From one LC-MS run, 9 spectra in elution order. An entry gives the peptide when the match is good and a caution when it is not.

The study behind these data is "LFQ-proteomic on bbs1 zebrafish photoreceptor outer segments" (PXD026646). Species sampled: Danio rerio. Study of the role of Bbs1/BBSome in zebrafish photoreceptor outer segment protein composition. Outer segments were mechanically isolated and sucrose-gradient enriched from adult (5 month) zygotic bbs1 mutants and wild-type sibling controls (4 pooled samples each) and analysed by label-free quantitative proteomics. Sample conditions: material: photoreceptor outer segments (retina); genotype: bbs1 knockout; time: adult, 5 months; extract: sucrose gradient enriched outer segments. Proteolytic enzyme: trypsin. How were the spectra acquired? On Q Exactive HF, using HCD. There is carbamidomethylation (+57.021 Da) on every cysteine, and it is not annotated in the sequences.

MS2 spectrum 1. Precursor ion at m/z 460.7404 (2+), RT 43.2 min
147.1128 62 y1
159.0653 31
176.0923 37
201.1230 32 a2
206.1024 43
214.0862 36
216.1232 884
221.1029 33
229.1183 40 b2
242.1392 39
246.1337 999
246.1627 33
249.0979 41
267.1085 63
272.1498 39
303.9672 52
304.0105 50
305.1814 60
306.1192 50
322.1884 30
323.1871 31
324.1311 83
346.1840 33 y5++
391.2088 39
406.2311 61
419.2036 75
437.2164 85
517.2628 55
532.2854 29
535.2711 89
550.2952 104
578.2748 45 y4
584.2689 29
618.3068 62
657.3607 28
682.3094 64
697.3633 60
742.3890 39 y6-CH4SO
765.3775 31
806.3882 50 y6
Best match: IDLHFM(ox)K with an M+1 precursor
Match confidence: medium, 70%

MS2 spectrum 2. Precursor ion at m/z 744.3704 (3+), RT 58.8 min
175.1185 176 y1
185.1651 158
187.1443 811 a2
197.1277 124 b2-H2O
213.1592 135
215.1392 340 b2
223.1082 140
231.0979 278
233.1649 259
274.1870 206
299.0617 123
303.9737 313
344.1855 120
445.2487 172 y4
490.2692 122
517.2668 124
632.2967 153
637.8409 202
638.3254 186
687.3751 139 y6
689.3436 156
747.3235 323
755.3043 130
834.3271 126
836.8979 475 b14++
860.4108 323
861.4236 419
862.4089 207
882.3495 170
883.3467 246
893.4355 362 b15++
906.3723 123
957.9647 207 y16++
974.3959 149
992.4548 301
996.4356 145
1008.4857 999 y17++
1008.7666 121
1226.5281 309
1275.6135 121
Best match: TLTEINENREDVEELAAQR with an M+1 precursor
Match confidence: fairly high, 90%
Organism: Danio rerio

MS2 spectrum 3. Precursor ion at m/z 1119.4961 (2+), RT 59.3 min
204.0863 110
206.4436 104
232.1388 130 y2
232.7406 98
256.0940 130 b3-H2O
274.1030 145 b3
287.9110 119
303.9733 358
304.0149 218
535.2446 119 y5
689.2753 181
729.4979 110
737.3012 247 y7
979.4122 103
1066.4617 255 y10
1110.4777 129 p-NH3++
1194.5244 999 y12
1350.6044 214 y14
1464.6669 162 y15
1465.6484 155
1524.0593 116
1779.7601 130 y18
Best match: DTGLAEDANGVGASLESDSSEGR with an M+1 precursor
Match confidence: fairly high, 90%
Organism: Danio rerio

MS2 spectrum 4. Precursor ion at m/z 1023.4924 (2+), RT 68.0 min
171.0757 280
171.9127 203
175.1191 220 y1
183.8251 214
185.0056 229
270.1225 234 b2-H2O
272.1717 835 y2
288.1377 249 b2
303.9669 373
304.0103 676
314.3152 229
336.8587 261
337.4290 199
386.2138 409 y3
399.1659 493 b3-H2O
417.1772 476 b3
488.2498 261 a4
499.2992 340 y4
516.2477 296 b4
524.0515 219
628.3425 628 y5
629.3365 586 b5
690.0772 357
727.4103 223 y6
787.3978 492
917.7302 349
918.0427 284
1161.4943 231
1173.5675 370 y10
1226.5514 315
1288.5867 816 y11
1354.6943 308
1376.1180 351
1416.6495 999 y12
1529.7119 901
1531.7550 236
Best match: WTEVIQDCSQAVELNPR with an M+1 precursor
Match confidence: high, 99%
Organism: Danio rerio

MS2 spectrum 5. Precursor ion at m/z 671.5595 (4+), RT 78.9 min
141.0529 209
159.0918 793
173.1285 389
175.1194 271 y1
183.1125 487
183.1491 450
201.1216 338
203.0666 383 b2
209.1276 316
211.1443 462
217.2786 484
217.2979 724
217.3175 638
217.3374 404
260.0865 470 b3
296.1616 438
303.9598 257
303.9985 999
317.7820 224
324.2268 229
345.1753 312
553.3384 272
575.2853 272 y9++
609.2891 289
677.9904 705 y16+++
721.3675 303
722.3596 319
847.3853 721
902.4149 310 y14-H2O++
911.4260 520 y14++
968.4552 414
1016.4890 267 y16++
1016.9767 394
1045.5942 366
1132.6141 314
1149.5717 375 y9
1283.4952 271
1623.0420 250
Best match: SDGLYDPLEYENHPELYTSHFR with an M+1 precursor
Match confidence: fairly high, 85%
Organism: Danio rerio

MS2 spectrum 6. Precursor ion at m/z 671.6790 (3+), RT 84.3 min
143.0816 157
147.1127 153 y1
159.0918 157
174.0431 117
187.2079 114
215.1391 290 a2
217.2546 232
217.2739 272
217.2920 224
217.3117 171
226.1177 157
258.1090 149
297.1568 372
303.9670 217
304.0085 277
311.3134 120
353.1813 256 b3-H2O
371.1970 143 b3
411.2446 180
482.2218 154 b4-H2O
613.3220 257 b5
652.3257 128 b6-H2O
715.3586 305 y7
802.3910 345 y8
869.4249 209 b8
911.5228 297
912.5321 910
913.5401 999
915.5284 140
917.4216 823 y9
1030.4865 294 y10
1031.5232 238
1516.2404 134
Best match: ELQELGAQILDSPADVADK with an M+1 precursor
Match confidence: fairly high, 90%
Organism: Danio rerio

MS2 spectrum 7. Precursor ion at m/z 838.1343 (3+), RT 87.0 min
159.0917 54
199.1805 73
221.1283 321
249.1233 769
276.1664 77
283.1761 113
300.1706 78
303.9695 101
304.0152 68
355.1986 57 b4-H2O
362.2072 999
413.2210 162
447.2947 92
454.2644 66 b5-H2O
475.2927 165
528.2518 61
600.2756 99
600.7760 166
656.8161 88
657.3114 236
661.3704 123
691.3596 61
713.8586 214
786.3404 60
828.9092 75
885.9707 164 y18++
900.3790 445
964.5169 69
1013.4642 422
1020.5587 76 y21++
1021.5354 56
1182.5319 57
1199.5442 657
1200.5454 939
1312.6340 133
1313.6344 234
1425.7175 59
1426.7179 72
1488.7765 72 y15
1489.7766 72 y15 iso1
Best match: ATVTVLGVPGKPVITGFEGAVQEGGK with an M+1 precursor
Match confidence: low, 55%

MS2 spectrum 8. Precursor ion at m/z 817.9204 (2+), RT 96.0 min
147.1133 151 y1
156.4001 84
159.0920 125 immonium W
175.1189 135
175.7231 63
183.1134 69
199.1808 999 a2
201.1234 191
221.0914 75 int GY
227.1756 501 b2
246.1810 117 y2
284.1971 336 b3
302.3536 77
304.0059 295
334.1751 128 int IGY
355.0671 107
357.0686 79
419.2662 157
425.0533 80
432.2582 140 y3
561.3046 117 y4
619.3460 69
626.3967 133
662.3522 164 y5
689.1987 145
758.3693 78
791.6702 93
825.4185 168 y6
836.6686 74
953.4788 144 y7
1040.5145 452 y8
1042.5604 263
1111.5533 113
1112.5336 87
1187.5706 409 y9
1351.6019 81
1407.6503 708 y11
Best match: IIGYFSQYTEWVK with an M+1 precursor
Match confidence: high, 99%
Organism: Danio rerio

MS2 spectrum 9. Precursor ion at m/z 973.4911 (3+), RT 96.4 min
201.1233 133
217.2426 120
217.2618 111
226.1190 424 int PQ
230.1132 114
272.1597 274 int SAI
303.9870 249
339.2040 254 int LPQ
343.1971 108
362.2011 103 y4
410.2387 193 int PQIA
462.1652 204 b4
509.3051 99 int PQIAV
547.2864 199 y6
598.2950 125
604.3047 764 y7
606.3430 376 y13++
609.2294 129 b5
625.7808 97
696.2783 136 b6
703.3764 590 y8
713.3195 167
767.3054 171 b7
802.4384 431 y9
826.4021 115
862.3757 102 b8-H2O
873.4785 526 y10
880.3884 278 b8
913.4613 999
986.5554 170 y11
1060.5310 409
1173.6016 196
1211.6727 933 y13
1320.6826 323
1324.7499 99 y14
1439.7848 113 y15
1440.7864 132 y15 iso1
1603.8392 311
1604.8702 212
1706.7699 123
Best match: M(ox)QDAFSAIGQNANLDLPQIAVVGGQSAGK with an M+2 precursor
Match confidence: high, 98%